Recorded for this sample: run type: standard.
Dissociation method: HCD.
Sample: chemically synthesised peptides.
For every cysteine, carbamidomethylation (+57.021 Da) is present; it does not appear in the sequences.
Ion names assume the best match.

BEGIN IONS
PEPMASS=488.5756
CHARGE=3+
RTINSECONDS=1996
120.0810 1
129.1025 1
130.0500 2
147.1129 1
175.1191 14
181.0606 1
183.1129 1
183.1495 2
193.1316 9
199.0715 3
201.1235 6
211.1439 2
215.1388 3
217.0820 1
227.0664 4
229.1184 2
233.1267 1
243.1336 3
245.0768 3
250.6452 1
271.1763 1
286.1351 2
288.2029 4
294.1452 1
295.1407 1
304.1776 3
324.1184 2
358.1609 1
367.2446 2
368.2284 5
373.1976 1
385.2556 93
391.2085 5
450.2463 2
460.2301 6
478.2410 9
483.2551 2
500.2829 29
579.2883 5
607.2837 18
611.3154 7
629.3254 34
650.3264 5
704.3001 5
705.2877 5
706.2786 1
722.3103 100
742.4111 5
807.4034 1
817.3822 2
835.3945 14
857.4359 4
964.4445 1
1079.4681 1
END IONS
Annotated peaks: {"b_6": 722.3103, "y_3": 385.2556, "y_5": 629.3254, "y_4": 500.2829, "b_5": 607.2837, "b_7": 835.3945, "y_1": 175.1191, "b_4": 478.2410, "y_3^2+": 193.1316, "y_5-18": 611.3154, "internal DL-28": 201.1235, "b_4-18": 460.2301, "b_3": 391.2085, "y_6": 742.4111, "y_3-17": 368.2284, "b_6-18": 704.3001, "a_5": 579.2883, "b_6-17": 705.2877, "y_2": 288.2029, "y_7": 857.4359, "internal ED-18": 227.0664, "internal SE-18": 199.0715, "internal LE-28": 215.1388, "internal LE": 243.1336, "internal ED": 245.0768, "b_2": 304.1776, "y_3-18": 367.2446, "a_4": 450.2463, "internal DL": 229.1184, "y_4-17": 483.2551, "b_7-18": 817.3822, "internal PL": 211.1439, "internal PL-28": 183.1495, "F immonium": 120.0810, "b_8": 964.4445, "y_4^2+": 250.6452, "internal SE": 217.0820, "a_7": 807.4034, "b_5-18^2+": 295.1407, "b_3-18": 373.1976, "b_9": 1079.4681, "y_2-17": 271.1763, "internal EDL": 358.1609}
Matches:
1. RFSSEDLEDPLR (0.99)
Mods: none
Elemental formula: C62H98N18O23
Theoretical neutral mass: 1462.7052 Da
Mass error: -0.2 ppm
Bond coverage: 10 of 11
Measured neutral mass: 1462.705 Da
Order not fixed by the main ion series: R1-F2